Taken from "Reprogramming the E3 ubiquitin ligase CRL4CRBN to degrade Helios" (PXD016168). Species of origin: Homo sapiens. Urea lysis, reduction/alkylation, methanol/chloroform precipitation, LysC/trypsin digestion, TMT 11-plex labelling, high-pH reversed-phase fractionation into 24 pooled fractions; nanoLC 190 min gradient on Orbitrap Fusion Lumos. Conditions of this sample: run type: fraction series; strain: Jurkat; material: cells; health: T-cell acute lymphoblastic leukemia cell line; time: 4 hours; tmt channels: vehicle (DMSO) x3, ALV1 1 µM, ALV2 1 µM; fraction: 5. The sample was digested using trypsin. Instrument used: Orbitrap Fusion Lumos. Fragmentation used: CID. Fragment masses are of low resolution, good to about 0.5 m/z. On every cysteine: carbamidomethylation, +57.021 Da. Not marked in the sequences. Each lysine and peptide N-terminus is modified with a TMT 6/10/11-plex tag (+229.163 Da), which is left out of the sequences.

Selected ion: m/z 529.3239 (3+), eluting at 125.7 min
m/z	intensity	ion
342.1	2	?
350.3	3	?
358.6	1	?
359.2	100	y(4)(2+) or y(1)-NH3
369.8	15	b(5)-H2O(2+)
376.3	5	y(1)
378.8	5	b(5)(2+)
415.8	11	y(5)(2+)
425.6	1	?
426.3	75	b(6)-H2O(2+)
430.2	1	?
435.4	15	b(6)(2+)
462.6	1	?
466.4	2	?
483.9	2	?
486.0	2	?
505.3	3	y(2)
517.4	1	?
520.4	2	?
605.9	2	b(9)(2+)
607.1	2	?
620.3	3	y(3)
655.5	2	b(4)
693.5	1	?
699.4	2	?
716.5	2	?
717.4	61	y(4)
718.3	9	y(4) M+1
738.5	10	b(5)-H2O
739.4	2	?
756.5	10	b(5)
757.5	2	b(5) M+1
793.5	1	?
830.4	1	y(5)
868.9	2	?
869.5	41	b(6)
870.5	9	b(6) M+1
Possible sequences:
* VINVTLPDEK | 0.99
Molecular formula: C66[13C]8H126N14[15N]2O21 | Monoisotopic mass: 1584.9493 Da | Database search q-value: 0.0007 | Protein match: ATP-dependent RNA helicase DDX1 (DDX1, Q92499) | Location: 587-596 | Species: Homo sapiens | Neutral mass: 1584.950 Da | Termini: one end was not made by the enzyme